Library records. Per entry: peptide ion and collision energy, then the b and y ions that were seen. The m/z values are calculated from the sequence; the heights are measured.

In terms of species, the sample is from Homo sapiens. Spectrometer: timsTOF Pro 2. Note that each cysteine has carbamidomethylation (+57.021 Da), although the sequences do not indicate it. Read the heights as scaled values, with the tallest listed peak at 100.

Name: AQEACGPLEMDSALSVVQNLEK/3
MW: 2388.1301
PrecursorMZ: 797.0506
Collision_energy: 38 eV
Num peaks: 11
329.146 76 b3
503.282 100 y4
560.213 52 b5
594.335 86 y11^2+
617.235 65 b6
730.409 34 y6
827.372 47 b8
915.469 46 y17^2+
916.510 66 y8
956.414 39 b9
995.485 54 y18^2+

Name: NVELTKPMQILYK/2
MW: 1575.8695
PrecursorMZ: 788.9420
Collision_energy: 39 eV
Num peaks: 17
214.119 64 b2
310.176 72 y2
343.161 100 b3
456.245 90 b4
536.344 67 y4
557.293 55 b5
664.403 25 y5
685.388 62 b6
795.443 40 y6
892.496 86 y7
1020.591 56 y8
1041.540 57 b9
1121.639 56 y9
1154.624 26 b10
1234.723 14 y10
1267.708 39 b11
1363.765 44 y11

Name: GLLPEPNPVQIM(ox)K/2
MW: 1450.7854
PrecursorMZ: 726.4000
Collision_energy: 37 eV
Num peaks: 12
284.197 68 b3
294.148 70 y2
407.232 64 y3
510.292 67 b5
535.291 56 y4
607.345 100 b6
634.359 63 y5
731.412 70 y6
845.455 97 y7
942.508 89 y8
1071.550 37 y9
1168.603 51 y10

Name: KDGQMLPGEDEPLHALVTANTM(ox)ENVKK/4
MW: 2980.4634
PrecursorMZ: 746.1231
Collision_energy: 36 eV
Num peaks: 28
275.208 37 y2
374.276 36 y3
382.702 30 y6^2+
414.208 29 b8^2+
429.209 100 b4
433.226 11 y7^2+
488.319 40 y4
490.247 49 y8^2+
560.250 38 b5
617.362 38 y5
673.334 86 b6
764.397 26 y6
770.387 71 b7
774.362 28 b14^2+
786.414 56 y14^2+
809.880 22 b15^2+
865.445 28 y7
866.422 39 b16^2+
915.956 50 b17^2+
956.451 35 b9
966.480 46 b18^2+
979.488 35 y8
1050.525 39 y9
1071.478 7 b10
1106.549 36 y20^2+
1151.573 28 y10
1155.076 64 y21^2+
1200.520 28 b11